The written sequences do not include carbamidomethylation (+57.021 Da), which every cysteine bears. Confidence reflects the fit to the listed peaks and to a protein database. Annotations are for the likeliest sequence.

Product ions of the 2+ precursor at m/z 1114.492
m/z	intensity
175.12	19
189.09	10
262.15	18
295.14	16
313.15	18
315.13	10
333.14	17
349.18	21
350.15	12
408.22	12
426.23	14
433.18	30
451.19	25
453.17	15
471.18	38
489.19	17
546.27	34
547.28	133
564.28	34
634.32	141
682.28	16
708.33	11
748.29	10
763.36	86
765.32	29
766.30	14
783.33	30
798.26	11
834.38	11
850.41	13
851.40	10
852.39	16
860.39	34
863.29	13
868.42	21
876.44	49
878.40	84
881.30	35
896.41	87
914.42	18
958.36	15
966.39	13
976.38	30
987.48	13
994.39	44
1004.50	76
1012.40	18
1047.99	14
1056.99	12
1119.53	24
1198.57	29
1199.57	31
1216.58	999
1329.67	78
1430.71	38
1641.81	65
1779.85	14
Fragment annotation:
y11 1216.58
y6 634.32
y5 547.28
y7 763.36
y12 1329.67
y9 1004.50
y15 1641.81
y8 876.44
b10-18 994.39
y13 1430.71
b9-18 881.30
y11-18 M+1 1199.57
y11-18 1198.57
y10 1119.53
y3 349.18
y1 175.12
y2 262.15
b10 1012.40
b10-98 914.42
internal PNT 313.15
b6-98 489.19
b4 333.14
internal PNT-18 295.14
internal PNTI 426.23
y9-17 987.48
b8 798.26
b4-18 315.13
b2 189.09
Putative IDs:
#1 TSGSSS[Phospho]PNTIPDQIESPTSSR, probability 75%
#2 TSGSS[Phospho]SPNTIPDQIESPTSSR, probability 20%
Protein match: BTB/POZ and MATH domain-containing protein 6 (BPM6, A1L4W5)
Position in protein: 8-28

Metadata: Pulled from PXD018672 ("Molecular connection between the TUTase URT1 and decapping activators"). The origin of the sample is Arabidopsis thaliana. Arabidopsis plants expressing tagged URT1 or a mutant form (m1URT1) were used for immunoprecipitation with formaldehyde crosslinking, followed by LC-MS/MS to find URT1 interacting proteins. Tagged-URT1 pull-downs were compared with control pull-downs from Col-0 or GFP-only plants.